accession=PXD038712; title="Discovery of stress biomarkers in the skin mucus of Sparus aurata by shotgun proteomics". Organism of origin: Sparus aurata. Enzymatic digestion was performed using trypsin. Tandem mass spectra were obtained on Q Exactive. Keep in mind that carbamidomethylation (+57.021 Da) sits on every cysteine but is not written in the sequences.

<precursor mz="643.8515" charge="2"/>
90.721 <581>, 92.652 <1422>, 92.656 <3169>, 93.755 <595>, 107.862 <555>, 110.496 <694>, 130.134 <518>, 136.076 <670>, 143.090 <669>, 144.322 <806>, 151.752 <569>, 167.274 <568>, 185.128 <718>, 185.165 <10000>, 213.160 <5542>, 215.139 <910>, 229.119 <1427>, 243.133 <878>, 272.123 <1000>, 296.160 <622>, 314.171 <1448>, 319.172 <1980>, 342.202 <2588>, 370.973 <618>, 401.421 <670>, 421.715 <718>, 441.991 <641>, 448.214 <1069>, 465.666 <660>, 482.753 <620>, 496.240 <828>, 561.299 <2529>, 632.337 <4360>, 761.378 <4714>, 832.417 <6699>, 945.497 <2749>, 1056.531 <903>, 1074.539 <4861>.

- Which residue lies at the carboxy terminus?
  That is arginine (R).

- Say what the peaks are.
  185.128  int(LA)
185.165  a2+
213.160  b2+
215.139  int(EL-CO)
229.119  int(VE)
243.133  int(EL)
272.123  int(AEA)
296.160  int(ELA-H2O)
314.171  int(ELA)
319.172  y3+
342.202  b3+
448.214  y4+
561.299  y5+
632.337  y6+
761.378  y7+
832.417  y8+
945.497  y9+
1056.531  y10-H2O+
1074.539  y10+

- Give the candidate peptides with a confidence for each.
  * LVELAEALESGR (0.99)

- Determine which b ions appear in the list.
  b2 and b3.

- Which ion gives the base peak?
  Ion: a2+. m/z: 185.165. Corresponds to the first 2 residues (LV), charge 1+, minus CO.

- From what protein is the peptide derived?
  Zgc:152830 (zgc:152830, A0A671U9K6), residues 166 to 177.